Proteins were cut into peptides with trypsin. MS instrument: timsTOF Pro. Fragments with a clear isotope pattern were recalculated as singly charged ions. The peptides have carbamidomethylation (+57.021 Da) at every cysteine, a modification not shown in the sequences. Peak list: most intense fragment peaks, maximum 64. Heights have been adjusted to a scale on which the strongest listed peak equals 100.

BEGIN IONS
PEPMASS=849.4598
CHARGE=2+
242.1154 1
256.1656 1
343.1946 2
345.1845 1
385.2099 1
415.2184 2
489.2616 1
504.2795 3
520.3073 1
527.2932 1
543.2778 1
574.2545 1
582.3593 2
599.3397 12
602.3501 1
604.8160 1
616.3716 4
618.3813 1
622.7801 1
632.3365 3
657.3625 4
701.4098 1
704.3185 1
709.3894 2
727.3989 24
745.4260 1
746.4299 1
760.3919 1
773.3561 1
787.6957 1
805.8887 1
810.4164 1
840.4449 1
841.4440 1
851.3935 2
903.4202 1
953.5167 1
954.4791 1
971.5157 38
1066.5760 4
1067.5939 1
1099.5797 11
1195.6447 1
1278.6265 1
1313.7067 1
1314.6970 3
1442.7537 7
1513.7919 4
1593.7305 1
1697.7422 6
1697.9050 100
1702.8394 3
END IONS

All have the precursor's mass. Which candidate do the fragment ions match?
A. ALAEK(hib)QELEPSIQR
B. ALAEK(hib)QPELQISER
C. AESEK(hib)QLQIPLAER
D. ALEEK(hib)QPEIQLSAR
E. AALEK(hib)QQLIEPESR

Result: B, ALAEK(hib)QPELQISER. For the b and y ions, the match counts are 10 for A, 14 for B, 0 for C, 1 for D and 9 for E.

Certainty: highly likely
Assigned peaks: 256.17 is b3, 385.21 is b4, 415.22 is internal-AEK(hib), 504.28 is y4, 543.28 is internal-AEK(hib)Q, 599.34 is b5, 632.34 is y5, 657.36 is y10++, 709.39 is b6-H2O, 727.40 is b6, 745.43 is y6, 840.44 is precursor-H2O++, 953.52 is y8-H2O, 954.48 is y8-NH3, 971.52 is y8, 1066.58 is b9, 1099.58 is y9, 1313.71 is y10, 1442.75 is y11, 1513.79 is y12, 1697.91 is precursor